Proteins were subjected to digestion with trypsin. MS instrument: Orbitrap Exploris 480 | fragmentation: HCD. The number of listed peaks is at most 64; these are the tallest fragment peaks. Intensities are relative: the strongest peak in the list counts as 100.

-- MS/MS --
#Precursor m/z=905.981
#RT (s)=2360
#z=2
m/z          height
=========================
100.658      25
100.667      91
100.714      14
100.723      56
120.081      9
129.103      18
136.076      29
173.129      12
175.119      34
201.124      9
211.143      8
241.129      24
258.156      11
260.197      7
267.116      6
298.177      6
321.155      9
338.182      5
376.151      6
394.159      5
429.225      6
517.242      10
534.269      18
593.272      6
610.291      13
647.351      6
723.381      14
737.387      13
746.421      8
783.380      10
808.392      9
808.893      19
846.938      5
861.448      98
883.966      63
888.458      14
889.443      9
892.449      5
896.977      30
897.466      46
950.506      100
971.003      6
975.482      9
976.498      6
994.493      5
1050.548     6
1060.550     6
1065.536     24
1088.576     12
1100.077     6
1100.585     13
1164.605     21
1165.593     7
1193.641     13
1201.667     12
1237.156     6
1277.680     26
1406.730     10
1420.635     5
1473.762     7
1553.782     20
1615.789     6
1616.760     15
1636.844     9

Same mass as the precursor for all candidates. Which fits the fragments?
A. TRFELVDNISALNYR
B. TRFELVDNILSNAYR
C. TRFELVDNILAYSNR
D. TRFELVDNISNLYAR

Result: B, TRFELVDNILSNAYR. Matched ions (b and y): 19 for A, 21 for B, 18 for C and 16 for D.

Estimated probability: 99%
Interpreted peaks:
  950.506 y8+
  861.448 b7+
  897.466 p-NH3++
  175.119 y1+
  896.977 p-H2O++
  136.076 immonium Y
  1277.680 y11+
  1065.536 y9+
  241.129 b2-NH3+
  1164.605 y10+
  1553.782 y13+
  534.269 b4+
  723.381 y6+
  737.387 b13++
  610.291 y5+
  1201.667 b10+
  1088.576 b9+
  173.129 int LS-CO
  258.156 b2+
  517.242 b4-NH3+
  1406.730 y12+
  1636.844 b14+
  120.081 immonium F
  321.155 y2-NH3+
  201.124 int LS
  975.482 b8+
  746.421 b6+
  1473.762 b13+
  593.272 y5-NH3+
  647.351 b5+
  338.182 y2+
  846.938 y14-NH3++